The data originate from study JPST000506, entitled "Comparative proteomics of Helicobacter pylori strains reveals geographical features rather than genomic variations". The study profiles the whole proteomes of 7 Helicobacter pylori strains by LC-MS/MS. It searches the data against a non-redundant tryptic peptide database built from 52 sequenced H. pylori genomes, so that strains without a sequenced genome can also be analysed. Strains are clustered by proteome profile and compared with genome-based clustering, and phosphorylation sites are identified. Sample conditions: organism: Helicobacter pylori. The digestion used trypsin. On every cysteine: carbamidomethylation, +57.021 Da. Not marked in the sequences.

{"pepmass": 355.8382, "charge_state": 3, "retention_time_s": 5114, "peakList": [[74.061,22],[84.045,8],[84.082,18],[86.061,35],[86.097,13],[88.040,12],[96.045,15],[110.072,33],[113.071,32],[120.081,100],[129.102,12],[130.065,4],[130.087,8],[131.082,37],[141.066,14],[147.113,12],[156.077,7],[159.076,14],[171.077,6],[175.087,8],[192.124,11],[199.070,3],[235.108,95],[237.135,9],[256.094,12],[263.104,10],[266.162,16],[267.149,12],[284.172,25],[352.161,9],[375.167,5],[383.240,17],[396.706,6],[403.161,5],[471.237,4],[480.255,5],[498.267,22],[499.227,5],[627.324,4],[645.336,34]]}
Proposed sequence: GTDFFN(+0.98)VHK (0.99)
PTMs: deamidation on N6
Elemental formula: C49H68N12O15
Calculated mass: 1064.4927 Da
Precursor mass error: +0.1 ppm
Explained intensity: 78%
Backbone bonds with an ion: 7 of 8
Protein: DNA protection during starvation protein (dps, P43313)
Residues: 30-38
Species: Helicobacter pylori
Neutral mass: 1064.493 Da
Order taken from the database: G1-T2
Explained peaks: 74.061: y1^2, 84.082: imm K-NH3, 88.040: imm D, 110.072: imm H, 120.081: imm F, 129.102: y1-H2O, 130.087: y1-NH3, 131.082: a2, 141.066: b2-H2O, 147.113: y1, 159.076: b2, 192.124: y3^2, 235.108: int DF-CO, 237.135: int VH, 256.094: b3-H2O, 263.104: int DF, 266.162: y2-H2O, 284.172: y2, 352.161: int N(+0.98)VH, 383.240: y3, 396.706: y6^2, 403.161: b4-H2O, 480.255: y4-H2O, 498.267: y4, 499.227: int FN(+0.98)VH, 645.336: y5